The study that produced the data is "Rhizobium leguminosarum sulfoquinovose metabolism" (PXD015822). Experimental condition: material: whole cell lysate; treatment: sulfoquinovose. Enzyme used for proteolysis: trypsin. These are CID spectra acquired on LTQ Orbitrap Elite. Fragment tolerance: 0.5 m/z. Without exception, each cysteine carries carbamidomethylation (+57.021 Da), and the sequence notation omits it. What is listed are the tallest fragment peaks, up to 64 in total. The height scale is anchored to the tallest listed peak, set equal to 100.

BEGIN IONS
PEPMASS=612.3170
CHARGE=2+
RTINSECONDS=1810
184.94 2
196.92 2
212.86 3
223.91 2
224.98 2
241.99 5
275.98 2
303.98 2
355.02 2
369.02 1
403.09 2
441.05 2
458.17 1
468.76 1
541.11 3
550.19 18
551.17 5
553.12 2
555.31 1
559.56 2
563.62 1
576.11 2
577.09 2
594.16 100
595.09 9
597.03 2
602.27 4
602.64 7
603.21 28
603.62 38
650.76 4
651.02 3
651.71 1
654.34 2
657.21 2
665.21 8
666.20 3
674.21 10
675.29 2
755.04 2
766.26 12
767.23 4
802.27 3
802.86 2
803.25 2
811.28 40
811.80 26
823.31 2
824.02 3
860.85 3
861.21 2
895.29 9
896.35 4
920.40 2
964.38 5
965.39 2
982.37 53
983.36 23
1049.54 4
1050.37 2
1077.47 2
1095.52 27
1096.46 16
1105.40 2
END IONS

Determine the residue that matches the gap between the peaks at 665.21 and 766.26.
The separation is 101.05, consistent with threonine (T) at residue mass 101.05.

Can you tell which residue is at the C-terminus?
Arginine, R.

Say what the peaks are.
y3 = 403.09; y4 = 550.19; y5 = 665.21; y6 = 766.26; y7 = 895.29; y8 = 982.37; y9 = 1095.52; b2 = 241.99; b6 = 674.21; b8 = 920.40; b9 = 1049.54; y8-18 = 964.38; b4-17 = 441.05; b5-18 = 541.11; b6-17 = 657.21; parent-18^2 = 603.62; y4 M+1 = 551.17; y5 M+1 = 666.20; b6 M+1 = 675.29; y6 M+1 = 767.23; y7 M+1 = 896.35; y8 M+1 = 983.36; b9 M+1 = 1050.37; y9 M+1 = 1096.46

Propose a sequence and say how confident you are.
KLSETDFVER (99%)

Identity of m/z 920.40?
m/z 920.40 is identified as b8, representing the first 8 residues (KLSETDFV), charge 1+.

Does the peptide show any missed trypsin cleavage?
1 missed: after K1.

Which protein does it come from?
CarD family transcriptional regulator (A4A59_06940, A0A154IRJ9, Rhizobium leguminosarum), residues 72 to 81 (shared; other genes: 3).